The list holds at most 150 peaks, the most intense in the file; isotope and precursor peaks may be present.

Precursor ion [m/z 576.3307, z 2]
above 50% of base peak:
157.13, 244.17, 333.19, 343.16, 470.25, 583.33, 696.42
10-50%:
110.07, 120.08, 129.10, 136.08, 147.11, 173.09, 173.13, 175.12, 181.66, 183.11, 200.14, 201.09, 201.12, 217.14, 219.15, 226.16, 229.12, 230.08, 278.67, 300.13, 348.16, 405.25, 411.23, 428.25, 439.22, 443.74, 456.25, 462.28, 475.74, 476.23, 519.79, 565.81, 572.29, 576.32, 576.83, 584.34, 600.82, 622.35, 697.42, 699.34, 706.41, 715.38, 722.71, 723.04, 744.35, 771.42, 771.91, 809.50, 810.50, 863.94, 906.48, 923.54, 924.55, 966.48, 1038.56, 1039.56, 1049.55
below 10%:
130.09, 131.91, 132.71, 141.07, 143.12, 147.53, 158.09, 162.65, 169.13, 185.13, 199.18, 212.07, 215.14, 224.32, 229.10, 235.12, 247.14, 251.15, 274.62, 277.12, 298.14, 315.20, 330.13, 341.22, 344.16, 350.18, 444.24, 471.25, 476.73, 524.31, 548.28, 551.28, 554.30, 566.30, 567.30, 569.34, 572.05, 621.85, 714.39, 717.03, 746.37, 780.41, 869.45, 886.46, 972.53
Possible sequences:
* IDNLLLHGTR (0.99)
Modified residues: none; Calculated mass: 1150.6459 Da; Error: +0.9 ppm; Protein's organism: Mycobacterium tuberculosis; Neutral mass: 1150.647 Da; Order not fixed by the main ion series: G8-T9
Fragment annotation: y6 = 696.42; y5 = 583.33; y4 = 470.25; b3 = 343.16; y3 = 333.19; immonium H = 110.07; y9 = 1038.56; y8 = 923.54; y1 = 175.12; y6 13C = 697.42; y7 = 809.50; y5 13C = 584.34; b2 = 229.12; b4 = 456.25; y9^2+ = 519.79; y9 13C = 1039.56; a4 = 428.25; a2 = 201.12; y8^2+ = 462.28; y8 13C = 924.55; DN internal = 230.08; y7^2+ = 405.25; b4-NH3 = 439.22; y4 13C = 471.25; NLL internal = 341.22; y5-NH3 = 566.30; LH internal = 251.15; b3 13C = 344.16; y1-NH3 = 158.09

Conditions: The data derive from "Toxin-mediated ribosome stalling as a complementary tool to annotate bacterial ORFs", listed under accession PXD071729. The material is from Mycobacterium tuberculosis H37Rv. Digest: trypsin. The instrument in this experiment was Orbitrap Eclipse.